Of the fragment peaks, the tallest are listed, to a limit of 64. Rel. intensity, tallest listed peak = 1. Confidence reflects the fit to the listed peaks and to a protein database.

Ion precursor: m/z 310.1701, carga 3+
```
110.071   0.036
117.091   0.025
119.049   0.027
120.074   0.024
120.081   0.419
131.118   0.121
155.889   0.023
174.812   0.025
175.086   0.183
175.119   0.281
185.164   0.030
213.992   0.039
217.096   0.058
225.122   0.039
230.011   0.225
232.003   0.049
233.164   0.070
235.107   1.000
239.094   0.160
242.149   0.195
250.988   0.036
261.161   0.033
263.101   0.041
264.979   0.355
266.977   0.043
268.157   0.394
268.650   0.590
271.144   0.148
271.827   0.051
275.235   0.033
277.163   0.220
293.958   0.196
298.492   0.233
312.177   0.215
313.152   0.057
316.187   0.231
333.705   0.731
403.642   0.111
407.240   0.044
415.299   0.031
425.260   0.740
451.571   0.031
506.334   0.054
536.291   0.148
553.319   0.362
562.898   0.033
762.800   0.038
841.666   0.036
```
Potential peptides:
* DFLQLHR: 99%
Modifications: none
Theoretical neutral mass: 927.4926 Da
Protein match: Phospholipase D2 (PLD2, O14939)
Protein's organism: Homo sapiens
Annotation: 175.119 [y1 +R]; 312.177 [y2 +H]; 425.260 [y3 +L]; 553.319 [y4 +Q]; 277.163 [y4^2]; 333.705 [y5^2 +L]; 407.240 [y6^2 +F]; 271.827 [y6^3]; 263.101 [b2 +DF]; 536.291 [y4-NH3]; 268.650 [y4-NH3^2]; 235.107 [a2]; 233.164 [internal FL-CO]; 242.149 [internal LQ]; 261.161 [internal FL]; 110.071 [imm H]; 120.081 [imm F]

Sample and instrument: Sample source (organism): Homo sapiens. Cleaved with trypsin. Fragmentation: HCD.